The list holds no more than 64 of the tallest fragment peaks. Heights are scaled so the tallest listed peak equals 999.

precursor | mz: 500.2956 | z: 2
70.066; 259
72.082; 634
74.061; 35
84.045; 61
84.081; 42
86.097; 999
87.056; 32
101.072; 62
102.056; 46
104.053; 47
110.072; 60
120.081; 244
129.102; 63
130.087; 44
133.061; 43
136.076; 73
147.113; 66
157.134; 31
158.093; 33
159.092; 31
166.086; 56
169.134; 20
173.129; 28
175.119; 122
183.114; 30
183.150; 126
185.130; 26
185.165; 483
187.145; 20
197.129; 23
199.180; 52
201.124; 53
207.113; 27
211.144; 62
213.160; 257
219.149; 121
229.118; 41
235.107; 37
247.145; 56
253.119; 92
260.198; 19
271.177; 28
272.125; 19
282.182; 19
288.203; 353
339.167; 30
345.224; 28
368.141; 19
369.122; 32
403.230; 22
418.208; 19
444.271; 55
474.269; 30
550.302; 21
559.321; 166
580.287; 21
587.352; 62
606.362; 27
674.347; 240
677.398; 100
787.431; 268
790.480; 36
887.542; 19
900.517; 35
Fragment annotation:
- y1 +R, 175.119
- y2 +L, 288.203
- y3 +D, 403.230
- y5 +GV, 559.321
- y6 +D, 674.347
- y7 +I, 787.431
- y8 +L, 900.517
- b2 +VL, 213.160
- y1-NH3, 158.093
- y2-NH3, 271.177
- a2, 185.165
- internal-ID-CO, 201.124
- internal-ID, 229.118
- internal-DGV, 272.125
- V immonium, 72.082
- L/I immonium, 86.097
Putative peptide: VLIDGVDLR
ID confidence: 99%
Formula: C44H78N12O14
Calculated mass: 998.5760 Da
Precursor mass error: +0.6 ppm
Backbone bonds with an ion: 7 of 8
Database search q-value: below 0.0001
Observed mass: 998.577 Da

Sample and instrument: enzyme=trypsin. Fragmentation technique: HCD.